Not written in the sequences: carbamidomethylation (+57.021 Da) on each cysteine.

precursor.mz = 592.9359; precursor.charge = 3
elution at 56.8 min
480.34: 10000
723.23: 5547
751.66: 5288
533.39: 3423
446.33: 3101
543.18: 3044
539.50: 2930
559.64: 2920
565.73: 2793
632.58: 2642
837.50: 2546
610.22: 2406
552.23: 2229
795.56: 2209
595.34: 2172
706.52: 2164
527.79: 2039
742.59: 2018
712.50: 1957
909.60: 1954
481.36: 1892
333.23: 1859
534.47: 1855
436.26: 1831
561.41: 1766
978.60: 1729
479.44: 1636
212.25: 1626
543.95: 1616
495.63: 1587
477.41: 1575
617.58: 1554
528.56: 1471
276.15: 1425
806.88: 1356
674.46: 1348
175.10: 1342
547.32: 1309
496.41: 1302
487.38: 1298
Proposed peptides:
1. M(+15.99)KGLIDEVNQDFTGR with a calcium ion in place of two protons (+37.947 Da) (unlocalised) (90%)
Observed mass: 1775.786 Da
Assignments: 175.10 [y1], 480.34 [y4], 595.34 [y5], 837.50 [y7], 533.39 [y9^2+], 610.22 [y10^2+], 751.66 [y13^2+], 276.15 [b2], 446.33 [b4], 712.50 [b6], 527.79 [b9^2+], 742.59 [y13-H2O^2+], 333.23 [y3 or b3], 723.23 [y12^2+ or b12^2+], 481.36 [y4 iso1]

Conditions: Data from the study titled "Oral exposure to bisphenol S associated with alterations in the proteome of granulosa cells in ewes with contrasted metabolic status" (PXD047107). This sample is of Ovis aries origin. Sample conditions: strain: Ile-de-France; material: granulosa cells from preovulatory follicles; fraction: gel band 3. The digest was prepared with trypsin. Acquired on LTQ Orbitrap Velos. MS2 resolution: low (0.5 m/z tolerance).